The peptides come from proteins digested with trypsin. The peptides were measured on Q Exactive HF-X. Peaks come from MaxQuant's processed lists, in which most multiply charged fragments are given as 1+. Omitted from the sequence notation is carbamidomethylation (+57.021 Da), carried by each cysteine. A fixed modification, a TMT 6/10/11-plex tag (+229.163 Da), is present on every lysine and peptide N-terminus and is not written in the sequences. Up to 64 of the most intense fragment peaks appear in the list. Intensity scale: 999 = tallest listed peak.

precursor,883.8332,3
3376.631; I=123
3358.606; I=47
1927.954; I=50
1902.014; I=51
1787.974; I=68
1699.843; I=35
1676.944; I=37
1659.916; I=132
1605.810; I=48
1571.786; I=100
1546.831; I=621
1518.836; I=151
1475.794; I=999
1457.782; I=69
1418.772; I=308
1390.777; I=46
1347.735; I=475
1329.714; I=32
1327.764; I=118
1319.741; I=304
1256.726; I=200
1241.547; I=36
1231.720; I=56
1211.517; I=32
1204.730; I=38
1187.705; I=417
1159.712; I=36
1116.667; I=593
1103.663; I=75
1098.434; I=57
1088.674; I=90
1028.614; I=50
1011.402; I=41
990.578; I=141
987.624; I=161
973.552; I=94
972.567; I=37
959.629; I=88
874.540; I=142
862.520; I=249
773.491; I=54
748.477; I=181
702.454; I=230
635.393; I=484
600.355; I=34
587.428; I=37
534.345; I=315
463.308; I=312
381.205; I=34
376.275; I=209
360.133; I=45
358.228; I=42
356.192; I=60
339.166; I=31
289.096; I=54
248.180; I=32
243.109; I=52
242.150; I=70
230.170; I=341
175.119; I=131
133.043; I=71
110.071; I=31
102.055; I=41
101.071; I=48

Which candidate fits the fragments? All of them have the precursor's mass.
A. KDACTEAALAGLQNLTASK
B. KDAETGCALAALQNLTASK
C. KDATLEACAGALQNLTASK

C, KDATLEACAGALQNLTASK. Totals of matched b and y ions: 17 for A, 16 for B and 23 for C.

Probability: 99%
Explained peaks: Imm-Q (101.071) | Imm-E (102.055) | Imm-C(cam) (133.043) | intact tag (230.170) | internal-LQ (242.150) | internal-QN (243.109) | internal-CAG (289.096) | internal-LQN (356.192) | internal-ACAG (360.133) | y1 (376.275) | y2 (463.308) | y3 (534.345) | b1 (587.428) | y4 (635.393) | b2 (702.454) | y5 (748.477) | b3 (773.491) | y6 (862.520) | b4 (874.540) | a5 (959.629) | y7-H2O (972.567) | y7-NH3 (973.552) | b5 (987.624) | y7 (990.578) | a6 (1088.674) | y8 (1103.663) | b6 (1116.667) | a7 (1159.712) | b7 (1187.705) | y10 (1231.720) | a8 (1319.741) | b8-H2O (1329.714) | b8 (1347.735) | a9 (1390.777) | b9 (1418.772) | b10-H2O (1457.782) | b10 (1475.794) | a11 (1518.836) | b11 (1546.831) | b12 (1659.916) | b13 (1787.974) | b14 (1902.014)